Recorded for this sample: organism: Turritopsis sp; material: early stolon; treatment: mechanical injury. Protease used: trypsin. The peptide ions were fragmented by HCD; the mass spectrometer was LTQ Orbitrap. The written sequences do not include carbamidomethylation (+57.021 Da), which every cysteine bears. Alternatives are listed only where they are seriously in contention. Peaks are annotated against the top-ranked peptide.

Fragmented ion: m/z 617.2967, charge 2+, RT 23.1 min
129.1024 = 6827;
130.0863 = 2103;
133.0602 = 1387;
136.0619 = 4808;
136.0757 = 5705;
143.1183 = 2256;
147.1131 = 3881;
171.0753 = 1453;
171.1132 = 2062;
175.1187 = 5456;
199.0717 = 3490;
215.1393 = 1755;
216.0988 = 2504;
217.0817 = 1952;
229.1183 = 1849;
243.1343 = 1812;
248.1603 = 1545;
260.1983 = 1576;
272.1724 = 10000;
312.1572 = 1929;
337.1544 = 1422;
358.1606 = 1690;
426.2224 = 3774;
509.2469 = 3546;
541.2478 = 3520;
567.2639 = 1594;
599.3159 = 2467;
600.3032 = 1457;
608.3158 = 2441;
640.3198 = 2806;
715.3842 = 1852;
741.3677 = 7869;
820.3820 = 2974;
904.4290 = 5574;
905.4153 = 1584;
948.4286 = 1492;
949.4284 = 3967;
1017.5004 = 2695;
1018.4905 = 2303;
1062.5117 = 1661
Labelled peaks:
ion	m/z
y_1 +R	175.12
y_4 +GGH	426.22
y_5 +D	541.25
y_6 +V	640.32
y_7 +T	741.37
y_8 +Y	904.43
y_9 +I	1017.50
b_2 +ES	217.08
b_2-H2O	199.07
b_3-H2O	312.16
imm(Y)	136.08
Likeliest peptide: ESIYTVDGGHR
Estimated confidence: 0.50
Other candidates: ESLYTVDGGHR, 0.50
These differ only by I and L, which have the same mass.
Observed mass: 1232.579 Da